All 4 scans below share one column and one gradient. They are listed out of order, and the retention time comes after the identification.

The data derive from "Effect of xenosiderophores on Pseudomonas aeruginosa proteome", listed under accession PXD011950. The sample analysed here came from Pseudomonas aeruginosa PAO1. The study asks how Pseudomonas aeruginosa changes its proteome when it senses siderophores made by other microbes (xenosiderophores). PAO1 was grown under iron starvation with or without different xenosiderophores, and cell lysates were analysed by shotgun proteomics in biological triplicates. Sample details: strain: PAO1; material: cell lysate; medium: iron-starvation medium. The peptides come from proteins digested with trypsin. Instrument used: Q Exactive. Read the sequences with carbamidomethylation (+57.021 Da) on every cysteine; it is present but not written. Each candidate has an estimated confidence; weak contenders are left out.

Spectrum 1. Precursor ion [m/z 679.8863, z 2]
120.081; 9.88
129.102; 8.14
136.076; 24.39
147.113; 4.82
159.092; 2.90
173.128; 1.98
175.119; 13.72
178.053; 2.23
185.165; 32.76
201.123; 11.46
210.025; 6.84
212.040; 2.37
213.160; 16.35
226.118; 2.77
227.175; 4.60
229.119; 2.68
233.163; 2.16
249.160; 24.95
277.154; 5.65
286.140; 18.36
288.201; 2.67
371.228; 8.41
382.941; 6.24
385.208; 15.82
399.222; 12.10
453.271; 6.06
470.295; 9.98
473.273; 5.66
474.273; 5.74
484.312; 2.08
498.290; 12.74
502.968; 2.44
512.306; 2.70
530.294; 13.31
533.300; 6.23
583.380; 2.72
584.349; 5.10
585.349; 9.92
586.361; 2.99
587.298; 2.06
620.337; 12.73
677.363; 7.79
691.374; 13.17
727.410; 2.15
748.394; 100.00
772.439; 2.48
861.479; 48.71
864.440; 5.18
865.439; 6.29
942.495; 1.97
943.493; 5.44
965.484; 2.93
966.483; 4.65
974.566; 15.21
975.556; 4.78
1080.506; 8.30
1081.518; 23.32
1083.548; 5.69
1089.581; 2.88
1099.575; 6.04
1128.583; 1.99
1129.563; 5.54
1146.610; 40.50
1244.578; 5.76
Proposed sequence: VLGDLLGASSASIR
Estimated probability: 99%
Peak identities:
- 175.119: y1
- 288.201: y2
- 533.300: y5
- 620.337: y6
- 691.374: y7
- 748.394: y8
- 861.479: y9
- 974.566: y10
- 1089.581: y11
- 1146.610: y12
- 213.160: b2
- 385.208: b4
- 498.290: b5
- 185.165: a2
- 470.295: a5
- 173.128: int. SI-CO
- 201.123: int. SI
- 227.175: int. LL
- 229.119: int. DL
- 286.140: int. LGD
- 399.222: int. LGDL
RT: 101.6 min

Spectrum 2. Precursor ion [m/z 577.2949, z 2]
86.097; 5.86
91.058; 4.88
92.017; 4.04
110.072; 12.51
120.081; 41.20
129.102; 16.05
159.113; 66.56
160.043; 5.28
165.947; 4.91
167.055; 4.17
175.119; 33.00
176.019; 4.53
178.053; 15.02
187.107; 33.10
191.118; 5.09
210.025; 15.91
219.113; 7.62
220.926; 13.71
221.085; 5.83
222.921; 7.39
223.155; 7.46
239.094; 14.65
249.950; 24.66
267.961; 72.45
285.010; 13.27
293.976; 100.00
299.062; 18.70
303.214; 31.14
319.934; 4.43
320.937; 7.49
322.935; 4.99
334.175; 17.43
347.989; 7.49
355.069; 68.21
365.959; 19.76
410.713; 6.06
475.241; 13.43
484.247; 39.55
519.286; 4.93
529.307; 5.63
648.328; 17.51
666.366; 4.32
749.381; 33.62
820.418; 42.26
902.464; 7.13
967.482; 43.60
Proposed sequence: SVFATETDKR
Estimated probability: 99%
Peak identities:
- 175.119: y1
- 303.214: y2
- 519.286: y4
- 648.328: y5
- 749.381: y6
- 820.418: y7
- 410.713: y7 2+
- 967.482: y8
- 484.247: y8 2+
- 187.107: b2
- 334.175: b3
- 475.241: y8-H2O 2+
- 159.113: a2
- 191.118: int. FA-CO
- 219.113: int. FA
- 120.081: F immonium
RT: 44.3 min

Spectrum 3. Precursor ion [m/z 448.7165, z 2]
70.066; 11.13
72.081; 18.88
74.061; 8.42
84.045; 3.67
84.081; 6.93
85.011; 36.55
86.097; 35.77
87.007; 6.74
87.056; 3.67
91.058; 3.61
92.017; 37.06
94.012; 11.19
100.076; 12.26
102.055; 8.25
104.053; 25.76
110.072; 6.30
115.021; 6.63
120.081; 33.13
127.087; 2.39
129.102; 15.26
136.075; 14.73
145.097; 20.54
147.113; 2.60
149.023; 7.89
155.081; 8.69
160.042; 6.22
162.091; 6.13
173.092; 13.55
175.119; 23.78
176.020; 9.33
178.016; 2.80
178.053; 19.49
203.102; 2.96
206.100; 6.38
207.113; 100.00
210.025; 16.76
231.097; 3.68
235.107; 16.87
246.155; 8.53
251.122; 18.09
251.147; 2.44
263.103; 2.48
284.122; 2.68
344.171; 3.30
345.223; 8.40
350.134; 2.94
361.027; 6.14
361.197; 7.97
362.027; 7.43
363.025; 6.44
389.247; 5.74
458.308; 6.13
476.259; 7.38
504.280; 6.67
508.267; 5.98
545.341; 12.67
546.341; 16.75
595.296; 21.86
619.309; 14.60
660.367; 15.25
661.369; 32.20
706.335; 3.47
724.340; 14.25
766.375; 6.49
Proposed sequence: ATESFWR
Estimated probability: 99%
Peak identities:
- 175.119: y1
- 361.197: y2
- 508.267: y3
- 595.296: y4
- 724.340: y5
- 173.092: b2
- 344.171: y2-NH3
- 706.335: y5-H2O
- 155.081: b2-H2O
- 284.122: b3-H2O
- 145.097: a2
- 74.061: T immonium
- 84.045: E-H2O immonium
- 102.055: E immonium
- 120.081: F immonium
Probably co-isolated: SFDSLVAR, 2+, precursor 447.74. Ions: b2 235.107, y2 246.155, y3 345.223, b3 350.134, y4 458.308, y5 545.341, y6 660.367
RT: 72.7 min

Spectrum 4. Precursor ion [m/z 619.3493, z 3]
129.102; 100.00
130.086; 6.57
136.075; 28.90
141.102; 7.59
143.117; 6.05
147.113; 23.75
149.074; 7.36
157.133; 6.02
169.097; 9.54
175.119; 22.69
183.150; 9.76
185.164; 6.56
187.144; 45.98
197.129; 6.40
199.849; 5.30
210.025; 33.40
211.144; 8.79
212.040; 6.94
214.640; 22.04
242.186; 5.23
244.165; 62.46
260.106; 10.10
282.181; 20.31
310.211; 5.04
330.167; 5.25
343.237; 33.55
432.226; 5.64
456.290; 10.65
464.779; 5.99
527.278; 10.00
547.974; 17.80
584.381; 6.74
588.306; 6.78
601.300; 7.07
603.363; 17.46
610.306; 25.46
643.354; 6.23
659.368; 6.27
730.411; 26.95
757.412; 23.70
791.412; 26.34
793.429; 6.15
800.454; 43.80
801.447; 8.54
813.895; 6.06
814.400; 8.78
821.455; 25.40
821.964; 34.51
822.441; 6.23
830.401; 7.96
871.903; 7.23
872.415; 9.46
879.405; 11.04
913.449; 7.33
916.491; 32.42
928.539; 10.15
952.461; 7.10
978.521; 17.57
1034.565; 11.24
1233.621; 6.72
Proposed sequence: TLKEVDELKSEAGLPVK
Estimated probability: 99%
Peak identities:
- 147.113: y1
- 584.381: y6
- 800.454: y8
- 928.539: y9
- 464.779: y9 2+
- 643.354: y12 2+
- 821.455: y15 2+
- 547.974: y15 3+
- 343.237: b3
- 757.412: b14 2+
- 129.102: y1-H2O
- 130.086: y1-NH3
- 197.129: b2-H2O
- 187.144: a2
- 310.211: int. LPV
- 821.964: y15 2+ isotope
RT: 110.7 min